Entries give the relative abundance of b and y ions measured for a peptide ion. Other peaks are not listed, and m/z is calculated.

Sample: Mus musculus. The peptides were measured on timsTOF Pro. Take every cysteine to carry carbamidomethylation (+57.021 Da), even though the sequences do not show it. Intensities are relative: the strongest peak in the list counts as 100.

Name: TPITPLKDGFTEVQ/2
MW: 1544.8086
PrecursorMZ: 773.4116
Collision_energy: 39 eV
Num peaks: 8
312.192 58 b3
375.187 48 y3
413.239 100 b4
623.376 53 b6
866.498 54 b8
923.447 21 y8
1036.531 50 y9
1070.588 55 b10

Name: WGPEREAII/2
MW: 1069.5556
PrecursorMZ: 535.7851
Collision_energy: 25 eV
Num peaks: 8
445.266 85 y4
601.367 72 y5
626.305 70 b5
755.347 86 b6
826.384 91 b7
827.462 71 y7
884.484 100 y8
939.468 92 b8

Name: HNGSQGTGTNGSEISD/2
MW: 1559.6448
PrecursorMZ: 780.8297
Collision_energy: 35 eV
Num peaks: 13
396.163 100 b4
524.221 46 b5
550.235 67 y5
607.257 35 y6
682.290 44 b7
721.300 38 y7
739.312 76 b8
822.348 81 y8
840.359 71 b9
879.369 23 y9
954.402 59 b10
1011.424 35 b11
1037.438 68 y11

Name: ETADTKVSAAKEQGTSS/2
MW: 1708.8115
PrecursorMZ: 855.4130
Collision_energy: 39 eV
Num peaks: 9
417.162 32 b4
518.209 65 b5
608.252 65 y6
736.347 69 y7
745.373 34 b7
807.384 81 y8
832.405 65 b8
965.453 100 y10
974.479 16 b10

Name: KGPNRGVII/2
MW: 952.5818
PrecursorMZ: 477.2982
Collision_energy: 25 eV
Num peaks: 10
397.219 11 b4
401.276 13 y4
553.320 23 b5
557.377 7 y5
610.342 7 b6
671.420 7 y6
709.410 33 b7
768.473 37 y7
822.494 24 b8
825.494 100 y8

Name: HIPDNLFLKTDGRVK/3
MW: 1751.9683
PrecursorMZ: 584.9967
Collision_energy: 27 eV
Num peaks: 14
463.230 28 b4
532.317 20 y9(2+)
577.273 14 b5
645.880 14 y11(2+)
675.378 13 y6
690.357 11 b6
751.920 100 y13(2+)
754.404 14 b13(2+)
803.473 21 y7
808.462 13 y14(2+)
837.425 14 b7
916.557 2 y8
950.509 9 b8
1063.626 13 y9

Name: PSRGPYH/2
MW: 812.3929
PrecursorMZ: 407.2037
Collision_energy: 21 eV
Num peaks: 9
319.140 12 y2
341.193 18 b3
398.215 28 b4
416.193 10 y3
473.214 19 y4
495.267 29 b5
629.315 3 y5
658.331 100 b6
716.347 24 y6

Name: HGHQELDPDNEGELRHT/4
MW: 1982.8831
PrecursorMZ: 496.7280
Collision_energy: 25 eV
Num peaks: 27
295.128 100 b5(2+)
332.147 21 b3
351.670 41 b6(2+)
356.690 53 y6(2+)
409.183 71 b7(2+)
413.226 28 y3
457.709 37 b8(2+)
460.205 55 b4
478.233 41 y8(2+)
515.223 51 b9(2+)
526.310 26 y4
535.747 32 y9(2+)
572.244 34 b10(2+)
584.273 56 y10(2+)
589.248 36 b5
636.766 39 b11(2+)
641.787 48 y11(2+)
655.352 13 y5
698.329 41 y12(2+)
702.332 38 b6
712.374 34 y6
762.850 38 y13(2+)
817.359 53 b7
841.416 36 y7
864.390 66 b15(2+)
955.459 39 y8
1070.486 30 y9

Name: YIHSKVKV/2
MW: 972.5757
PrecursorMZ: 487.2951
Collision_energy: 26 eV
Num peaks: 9
414.214 49 b3
473.345 30 y4
501.246 20 b4
560.377 52 y5
629.341 39 b5
697.436 100 y6
728.409 26 b6
810.520 39 y7
856.504 45 b7

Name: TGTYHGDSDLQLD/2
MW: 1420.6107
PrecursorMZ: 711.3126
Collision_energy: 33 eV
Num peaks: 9
375.187 37 y3
488.271 7 y4
560.246 17 b5
690.330 33 y6
732.295 12 b7
819.327 33 b8
934.354 100 b9
999.438 14 y9
1047.438 43 b10

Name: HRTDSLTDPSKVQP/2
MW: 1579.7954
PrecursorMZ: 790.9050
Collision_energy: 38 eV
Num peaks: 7
471.293 53 y4
510.242 89 b4
597.274 60 b5
655.377 44 y6
710.358 70 b6
811.406 100 b7
926.433 70 b8